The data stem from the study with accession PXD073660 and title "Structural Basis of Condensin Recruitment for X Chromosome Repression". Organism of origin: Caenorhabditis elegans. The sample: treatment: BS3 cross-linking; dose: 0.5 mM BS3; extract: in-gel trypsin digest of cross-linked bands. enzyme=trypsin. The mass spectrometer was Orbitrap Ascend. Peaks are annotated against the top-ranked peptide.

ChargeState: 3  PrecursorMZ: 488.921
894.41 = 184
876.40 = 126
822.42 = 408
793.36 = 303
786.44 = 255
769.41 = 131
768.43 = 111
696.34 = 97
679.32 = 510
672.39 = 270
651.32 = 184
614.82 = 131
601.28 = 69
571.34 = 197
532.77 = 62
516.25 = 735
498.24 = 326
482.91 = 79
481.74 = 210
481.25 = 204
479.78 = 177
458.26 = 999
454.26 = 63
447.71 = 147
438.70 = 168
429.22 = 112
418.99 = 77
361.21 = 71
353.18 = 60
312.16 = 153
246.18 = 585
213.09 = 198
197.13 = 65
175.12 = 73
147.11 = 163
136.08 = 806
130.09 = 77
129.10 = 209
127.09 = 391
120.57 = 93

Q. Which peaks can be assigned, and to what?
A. 458.26: y4 | 136.08: immonium Y | 516.25: b5 | 246.18: y2 | 679.32: b6 | 498.24: b5-18 | 793.36: b7 | 672.39: y6 | 786.44: y7 | 129.10: y1-18 | 213.09: int PD | 571.34: y5 | 651.32: a6 | 894.41: b8 | 438.70: b8-18^2+ | 147.11: y1 | 312.16: int PDV | 447.71: b8^2+ | 769.41: y7-17 | 876.40: b8-18 | 429.22: b4 | 768.43: y7-18 | 482.91: precursor-18^3+ | 130.09: y1-17 | 361.21: y3 | 601.28: b11-18^2+

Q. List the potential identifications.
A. RNASSYNTLPDVK 0.99

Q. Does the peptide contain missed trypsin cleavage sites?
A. Yes: after R1 (1 in all).